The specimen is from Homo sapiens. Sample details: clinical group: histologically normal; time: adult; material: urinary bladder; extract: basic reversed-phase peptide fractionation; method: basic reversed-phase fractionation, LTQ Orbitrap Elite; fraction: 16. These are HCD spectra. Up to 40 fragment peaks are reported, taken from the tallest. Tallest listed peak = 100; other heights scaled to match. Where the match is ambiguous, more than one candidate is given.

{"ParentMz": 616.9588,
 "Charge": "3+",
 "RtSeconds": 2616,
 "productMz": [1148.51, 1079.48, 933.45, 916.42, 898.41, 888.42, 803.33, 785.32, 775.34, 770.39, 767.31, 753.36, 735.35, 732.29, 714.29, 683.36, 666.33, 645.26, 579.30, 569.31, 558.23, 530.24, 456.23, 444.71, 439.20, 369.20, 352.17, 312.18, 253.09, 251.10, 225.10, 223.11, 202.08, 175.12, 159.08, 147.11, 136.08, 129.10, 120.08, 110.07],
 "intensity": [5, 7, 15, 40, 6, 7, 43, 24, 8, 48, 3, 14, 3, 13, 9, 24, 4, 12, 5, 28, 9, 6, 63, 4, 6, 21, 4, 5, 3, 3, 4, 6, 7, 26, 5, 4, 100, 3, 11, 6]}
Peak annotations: y1 +R = 175.12 | y2 +H = 312.18 | y3 +G = 369.20 | y4 +S = 456.23 | y5 +L = 569.31 | y6 +N = 683.36 | y7 +S = 770.39 | y8 +Y = 933.45 | b2 +AS = 159.08 | b5 +FN[+0.9840]H = 558.23 | b6 +S = 645.26 | b7 +S = 732.29 | b8 +A = 803.33 | b9 +L = 916.42 | b10 +Y = 1079.48 | y3-NH3 = 352.17 | y4-NH3 = 439.20 | y6-NH3 = 666.33 | y7-NH3 = 753.36 | b7-H2O = 714.29 | b8-H2O = 785.32 | b9-H2O = 898.41 | b11-H2O = 1148.51 | a5 = 530.24 | a8 = 775.34 | a9 = 888.42 | internal SN = 202.08 | internal YS-CO = 223.11 | internal HS = 225.10 | internal YS = 251.10 | internal N[+0.9840]H = 253.09 | immonium H = 110.07 | immonium F = 120.08 | immonium Y = 136.08
Possible peptides:
* ASFN[+0.9840]HSSALYSNLSGHR - very strong
Mods: deamidation on N4; Chemical formula: C79H117N25O27; Calculated mass: 1847.8551 Da; Precursor mass error: -0.3 ppm; Explained intensity: 96%; Protein match: Synemin (SYNM, O15061); Species: Homo sapiens; Neutral mass: 1847.855 Da